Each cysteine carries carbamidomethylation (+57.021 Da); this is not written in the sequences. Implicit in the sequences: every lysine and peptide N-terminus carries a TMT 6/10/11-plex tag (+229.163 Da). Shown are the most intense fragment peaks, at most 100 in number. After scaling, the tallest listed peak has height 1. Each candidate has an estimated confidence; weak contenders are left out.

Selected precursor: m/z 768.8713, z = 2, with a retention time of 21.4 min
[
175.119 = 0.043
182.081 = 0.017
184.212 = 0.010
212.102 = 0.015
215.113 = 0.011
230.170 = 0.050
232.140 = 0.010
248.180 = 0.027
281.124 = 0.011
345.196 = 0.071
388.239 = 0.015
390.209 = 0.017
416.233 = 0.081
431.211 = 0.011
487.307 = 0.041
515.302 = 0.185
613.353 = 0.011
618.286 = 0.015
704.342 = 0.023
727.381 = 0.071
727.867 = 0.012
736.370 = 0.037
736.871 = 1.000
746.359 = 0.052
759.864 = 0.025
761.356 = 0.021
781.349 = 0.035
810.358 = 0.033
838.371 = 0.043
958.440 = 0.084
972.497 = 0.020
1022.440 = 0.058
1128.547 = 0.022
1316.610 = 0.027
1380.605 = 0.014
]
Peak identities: precursor-CH4SO++ (736.871), b3 (515.302), y9-CH4SO (958.440), b2 (416.233), b1 (345.196), b5 (727.381), y9 (1022.440), y7-CH4SO (746.359), cleaved tag (230.170), y1 (175.119), a3 (487.307), y7 (810.358), precursor-H2O++ (759.864), y11-CH4SO (1128.547), y4 (390.209), a2 (388.239), y2-NH3 (215.113), y2 (232.140)
Proposed peptides:
* DAVPDCIM[+15.9949]GTGR, probability 0.99
Modified residues: oxidation on M8
Elemental formula: C59[13C]4H106N17[15N]O22S2
Calculated monoisotopic mass: 1535.7275 Da
Precursor error: +0.4 ppm
Protein: Malate dehydrogenase (DQK91_21620, A0A6P1ZBZ7)
Protein positions: 297-308
Residues the ladder does not order: P4-D5, C6-M8, G9-T10

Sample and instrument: The sample originates from Oceanidesulfovibrio marinus. The sample: run type: fraction series; strain: CS1; material: cells. Cleaved with trypsin. The instrument was Q Exactive Plus, and the fragmentation method was HCD.